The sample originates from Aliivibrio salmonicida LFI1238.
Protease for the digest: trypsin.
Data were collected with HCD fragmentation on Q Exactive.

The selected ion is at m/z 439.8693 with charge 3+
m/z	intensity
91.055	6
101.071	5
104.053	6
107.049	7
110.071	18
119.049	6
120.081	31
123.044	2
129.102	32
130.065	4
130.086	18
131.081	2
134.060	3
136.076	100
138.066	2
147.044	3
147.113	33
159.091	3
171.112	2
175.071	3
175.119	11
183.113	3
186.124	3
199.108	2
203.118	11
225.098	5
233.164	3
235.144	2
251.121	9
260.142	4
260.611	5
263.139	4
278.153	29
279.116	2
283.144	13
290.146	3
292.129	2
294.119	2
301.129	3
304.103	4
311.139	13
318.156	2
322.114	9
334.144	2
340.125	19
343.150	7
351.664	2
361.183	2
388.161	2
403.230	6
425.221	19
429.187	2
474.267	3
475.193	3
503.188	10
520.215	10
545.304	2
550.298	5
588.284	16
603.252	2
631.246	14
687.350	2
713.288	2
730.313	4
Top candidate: DSHYQVYFMK
Assignment confidence: 0.99
Not ruled out: n/a
Mods: none | Formula: C61H84N14O17S | Cleavages seen: 7 of 9 | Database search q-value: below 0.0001 | Precursor neutral mass: 1316.586 Da
Assigned peaks: 147.113 [y1], 278.153 [y2], 425.221 [y3], 588.284 [y4], 687.350 [y5], 340.125 [b3], 503.188 [b4], 631.246 [b5], 730.313 [b6], 129.102 [y1-18], 130.086 [y1-17], 260.142 [y2-18], 322.114 [b3-18], 713.288 [b6-17], 175.071 [a2], 475.193 [a4], 603.252 [a5], 225.098 [int SH], 235.144 [int VY-28], 251.121 [int FM-28], 263.139 [int VY], 279.116 [int FM], 283.144 [int YF-28], 292.129 [int YQ], 301.129 [int HY], 311.139 [int YF], 388.161 [int SHY], 429.187 [int HYQ], 101.071 [Imm-Q], 104.053 [Imm-M], 110.071 [Imm-H], 120.081 [Imm-F], 136.076 [Imm-Y]